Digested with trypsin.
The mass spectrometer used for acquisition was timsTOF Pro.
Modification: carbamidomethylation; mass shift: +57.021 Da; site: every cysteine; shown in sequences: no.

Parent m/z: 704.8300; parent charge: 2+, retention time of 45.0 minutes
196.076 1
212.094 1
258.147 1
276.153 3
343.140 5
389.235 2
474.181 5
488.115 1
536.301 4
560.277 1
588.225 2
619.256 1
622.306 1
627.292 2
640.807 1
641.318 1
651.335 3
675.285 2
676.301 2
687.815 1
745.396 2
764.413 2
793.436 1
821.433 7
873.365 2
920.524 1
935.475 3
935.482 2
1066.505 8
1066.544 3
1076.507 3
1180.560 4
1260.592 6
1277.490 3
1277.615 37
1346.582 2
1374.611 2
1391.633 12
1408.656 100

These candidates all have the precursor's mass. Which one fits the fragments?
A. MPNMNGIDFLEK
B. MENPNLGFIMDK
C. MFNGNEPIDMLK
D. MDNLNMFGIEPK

Option A. Count of matched b and y ions: 14 for A, 1 for B, 1 for C and 3 for D.

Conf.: 0.99
Fragment assignments:
- y2-H2O, 258.147
- y2, 276.153
- b3, 343.140
- y3, 389.235
- b4, 474.181
- y4, 536.301
- b5, 588.225
- int PNMNGI, 627.292
- y5, 651.335
- y6, 764.413
- y7, 821.433
- b8, 873.365
- y8, 935.482
- y9, 1066.505
- y10, 1180.560
- y11-NH3, 1260.592
- y11, 1277.615
- parent, 1408.656